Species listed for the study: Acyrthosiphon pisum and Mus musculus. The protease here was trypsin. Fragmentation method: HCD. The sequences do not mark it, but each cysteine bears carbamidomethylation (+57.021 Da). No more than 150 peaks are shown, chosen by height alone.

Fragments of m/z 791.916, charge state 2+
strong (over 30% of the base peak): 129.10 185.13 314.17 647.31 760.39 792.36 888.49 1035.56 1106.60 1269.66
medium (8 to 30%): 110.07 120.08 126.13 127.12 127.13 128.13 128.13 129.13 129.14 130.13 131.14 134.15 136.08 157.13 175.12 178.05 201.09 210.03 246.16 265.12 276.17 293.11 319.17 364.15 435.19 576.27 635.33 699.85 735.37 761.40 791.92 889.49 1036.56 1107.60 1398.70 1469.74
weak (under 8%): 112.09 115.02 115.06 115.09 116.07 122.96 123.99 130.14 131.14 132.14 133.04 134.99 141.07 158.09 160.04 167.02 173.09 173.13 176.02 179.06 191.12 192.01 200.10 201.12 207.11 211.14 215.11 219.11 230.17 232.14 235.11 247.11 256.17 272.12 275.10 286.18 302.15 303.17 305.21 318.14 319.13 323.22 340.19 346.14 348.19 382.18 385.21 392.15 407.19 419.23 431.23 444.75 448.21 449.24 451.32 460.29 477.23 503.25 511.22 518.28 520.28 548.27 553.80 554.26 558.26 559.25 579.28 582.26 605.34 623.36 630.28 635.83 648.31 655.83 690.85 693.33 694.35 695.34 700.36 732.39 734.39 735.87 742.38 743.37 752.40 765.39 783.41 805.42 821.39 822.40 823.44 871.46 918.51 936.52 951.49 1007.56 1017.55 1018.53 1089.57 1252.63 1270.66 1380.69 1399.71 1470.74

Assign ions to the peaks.
175.12 -> y(1), 232.14 -> y(2), 319.17 -> y(3), 448.21 -> y(4), 576.27 -> y(5), 647.31 -> y(6), 760.39 -> y(7), 888.49 -> y(8), 444.75 -> y(8)(2+), 1035.56 -> y(9), 518.28 -> y(9)(2+), 1106.60 -> y(10), 553.80 -> y(10)(2+), 1269.66 -> y(11), 635.33 -> y(11)(2+), 1398.70 -> y(12), 699.85 -> y(12)(2+), 1469.74 -> y(13), 735.37 -> y(13)(2+), 185.13 -> b(2), 314.17 -> b(3), 477.23 -> b(4), 548.27 -> b(5), 695.34 -> b(6), 823.44 -> b(7), 936.52 -> b(8), 1007.56 -> b(9), 158.09 -> y(1)-NH3, 215.11 -> y(2)-NH3, 302.15 -> y(3)-NH3, 558.26 -> y(5)-H2O, 559.25 -> y(5)-NH3, 630.28 -> y(6)-NH3, 742.38 -> y(7)-H2O, 743.37 -> y(7)-NH3, 871.46 -> y(8)-NH3, 1017.55 -> y(9)-H2O, 1018.53 -> y(9)-NH3, 1089.57 -> y(10)-NH3, 1252.63 -> y(11)-NH3, 1380.69 -> y(12)-H2O, 690.85 -> y(12)-H2O(2+), 805.42 -> b(7)-H2O, 918.51 -> b(8)-H2O, 157.13 -> a(2), 286.18 -> a(3), 449.24 -> a(4), 520.28 -> a(5), 783.41 -> p-NH3(2+), 791.92 -> p(2+), 173.09 -> int. AE-CO, 191.12 -> int. AF-CO, 200.10 -> int. AQ, 201.09 -> int. AE, 207.11 -> int. YA-CO, 219.11 -> int. AF, 235.11 -> int. YA, 265.12 -> int. EY-CO, 275.10 -> int. EY-H2O, 276.17 -> int. FK, 293.11 -> int. EY, 346.14 -> int. AEY-H2O, 364.15 -> int. AEY, 382.18 -> int. YAF, 435.19 -> int. AEYA, 460.29 -> int. AFKL, 511.22 -> int. EYAF, 112.09 -> Imm-R-NH3, 120.08 -> Imm-F, 136.08 -> Imm-Y, 635.83 -> y(11)(2+) iso1, 648.31 -> y(6) iso1, 700.36 -> y(12)(2+) iso1, 735.87 -> y(13)(2+) iso1, 761.40 -> y(7) iso1, 889.49 -> y(8) iso1, 1036.56 -> y(9) iso1, 1107.60 -> y(10) iso1, 1270.66 -> y(11) iso1, 1399.71 -> y(12) iso1, 1470.74 -> y(13) iso1

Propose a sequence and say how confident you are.
1. IAEYAFKLAQESGR, 0.99

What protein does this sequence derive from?
Isocitrate dehydrogenase [NAD] subunit gamma 1, mitochondrial (Idh3g, P70404, Mus musculus), residues 200 to 213.

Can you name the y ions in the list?
y1, y2, y3, y4, y5, y6, y7, y8, y9, y10, y11, y12 and y13.